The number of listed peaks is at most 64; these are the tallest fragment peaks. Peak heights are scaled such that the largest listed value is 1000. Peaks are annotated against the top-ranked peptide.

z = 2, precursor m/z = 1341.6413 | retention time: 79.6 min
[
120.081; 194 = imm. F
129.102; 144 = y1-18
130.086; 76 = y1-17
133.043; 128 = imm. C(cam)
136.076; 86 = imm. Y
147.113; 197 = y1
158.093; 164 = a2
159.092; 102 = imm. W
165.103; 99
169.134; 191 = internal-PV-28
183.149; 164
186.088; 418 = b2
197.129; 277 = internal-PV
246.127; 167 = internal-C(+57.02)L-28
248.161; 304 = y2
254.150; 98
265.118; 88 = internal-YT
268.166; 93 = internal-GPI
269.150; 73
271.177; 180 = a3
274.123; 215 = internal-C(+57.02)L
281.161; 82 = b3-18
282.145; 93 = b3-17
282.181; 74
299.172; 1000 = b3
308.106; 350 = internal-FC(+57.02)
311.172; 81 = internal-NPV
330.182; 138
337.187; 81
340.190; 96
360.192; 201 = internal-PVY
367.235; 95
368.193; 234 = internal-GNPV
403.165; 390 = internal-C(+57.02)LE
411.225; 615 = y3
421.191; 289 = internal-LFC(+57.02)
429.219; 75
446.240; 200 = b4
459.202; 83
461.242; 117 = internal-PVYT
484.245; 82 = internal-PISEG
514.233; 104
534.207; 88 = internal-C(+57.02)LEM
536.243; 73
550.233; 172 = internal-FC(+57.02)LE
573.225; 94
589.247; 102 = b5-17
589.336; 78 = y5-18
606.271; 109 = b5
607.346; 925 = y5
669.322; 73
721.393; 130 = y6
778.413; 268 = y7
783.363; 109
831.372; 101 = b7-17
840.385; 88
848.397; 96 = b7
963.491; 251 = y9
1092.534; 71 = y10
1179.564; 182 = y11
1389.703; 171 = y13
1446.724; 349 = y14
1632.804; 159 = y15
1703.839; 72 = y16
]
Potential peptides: {"NALFC(+57.02)LEMAWGPISEGQGNPVYTK": "very high"}
Mods: carbamidomethylation on C5; Share of listed intensity explained: 86%; Cleavages seen: 18 of 23; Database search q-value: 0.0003; Residues whose order the peaks leave open: N1-A2, L6-E7, P12-I13, G16-Q17, P20-V21

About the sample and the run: Protease used: trypsin. Fragmentation was carried out by HCD, with Q Exactive as the instrument.